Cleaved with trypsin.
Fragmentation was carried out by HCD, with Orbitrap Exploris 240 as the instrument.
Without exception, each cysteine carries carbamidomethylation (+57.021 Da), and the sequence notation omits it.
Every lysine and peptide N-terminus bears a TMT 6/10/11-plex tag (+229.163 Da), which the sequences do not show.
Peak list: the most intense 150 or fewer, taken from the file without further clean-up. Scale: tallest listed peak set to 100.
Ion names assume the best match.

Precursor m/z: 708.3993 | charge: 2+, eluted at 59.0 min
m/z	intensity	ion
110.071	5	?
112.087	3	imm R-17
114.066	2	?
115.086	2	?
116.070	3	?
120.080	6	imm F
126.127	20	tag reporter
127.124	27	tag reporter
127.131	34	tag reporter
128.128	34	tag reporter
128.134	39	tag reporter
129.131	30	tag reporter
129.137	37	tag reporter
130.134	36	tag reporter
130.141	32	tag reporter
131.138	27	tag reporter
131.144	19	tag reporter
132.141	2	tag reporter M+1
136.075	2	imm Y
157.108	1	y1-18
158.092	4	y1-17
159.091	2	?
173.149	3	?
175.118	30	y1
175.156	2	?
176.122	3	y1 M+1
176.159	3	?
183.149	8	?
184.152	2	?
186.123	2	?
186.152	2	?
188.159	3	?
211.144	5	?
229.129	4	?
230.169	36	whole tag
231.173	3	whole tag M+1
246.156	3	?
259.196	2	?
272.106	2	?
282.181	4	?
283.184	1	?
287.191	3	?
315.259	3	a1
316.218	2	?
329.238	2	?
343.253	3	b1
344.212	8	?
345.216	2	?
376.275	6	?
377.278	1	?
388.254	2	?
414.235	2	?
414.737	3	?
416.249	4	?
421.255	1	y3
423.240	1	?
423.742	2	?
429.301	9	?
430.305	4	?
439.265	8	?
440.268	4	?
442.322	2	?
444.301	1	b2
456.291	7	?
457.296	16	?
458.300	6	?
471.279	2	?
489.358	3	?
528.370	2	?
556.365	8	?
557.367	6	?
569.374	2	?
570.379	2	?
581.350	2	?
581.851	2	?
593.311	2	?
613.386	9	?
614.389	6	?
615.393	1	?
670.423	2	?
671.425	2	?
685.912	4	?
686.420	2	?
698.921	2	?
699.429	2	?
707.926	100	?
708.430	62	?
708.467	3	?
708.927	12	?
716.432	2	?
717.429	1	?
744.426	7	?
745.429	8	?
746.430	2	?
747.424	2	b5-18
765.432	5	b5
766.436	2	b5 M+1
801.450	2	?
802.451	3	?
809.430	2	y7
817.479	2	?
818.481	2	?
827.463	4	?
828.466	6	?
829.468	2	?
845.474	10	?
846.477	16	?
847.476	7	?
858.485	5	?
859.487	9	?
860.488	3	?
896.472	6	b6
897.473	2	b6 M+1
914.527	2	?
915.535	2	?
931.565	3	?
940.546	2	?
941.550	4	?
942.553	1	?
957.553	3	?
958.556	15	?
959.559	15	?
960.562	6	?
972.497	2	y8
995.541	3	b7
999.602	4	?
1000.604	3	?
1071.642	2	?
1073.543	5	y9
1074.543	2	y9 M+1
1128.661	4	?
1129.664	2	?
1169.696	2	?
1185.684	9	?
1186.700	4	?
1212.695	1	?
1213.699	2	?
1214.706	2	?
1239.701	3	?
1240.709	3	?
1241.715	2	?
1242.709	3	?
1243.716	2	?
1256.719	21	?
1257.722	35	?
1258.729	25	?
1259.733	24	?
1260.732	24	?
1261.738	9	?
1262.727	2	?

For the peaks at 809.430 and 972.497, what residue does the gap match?
The spacing comes out at 163.067. That corresponds to tyrosine (Y), residue mass 163.063.

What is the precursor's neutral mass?
1414.784 Da, i.e. (m/z − 1.00728) × 2.

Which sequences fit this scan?
LTYGTMVFVR
Est. probability: 0.99
Runners-up: nothing close

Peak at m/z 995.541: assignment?
m/z 995.541 is identified as b7, representing the first 7 residues (LTYGTMV), charge 1+.

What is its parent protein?
Peroxisomal acyl-coenzyme A oxidase 1 (Acox1, Q9R0H0), residues 273 to 282 (not unique: other genes encoding it, 2).

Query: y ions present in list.
y1, y3, y7, y8 and y9.

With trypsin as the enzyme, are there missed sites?
Missed sites: 0.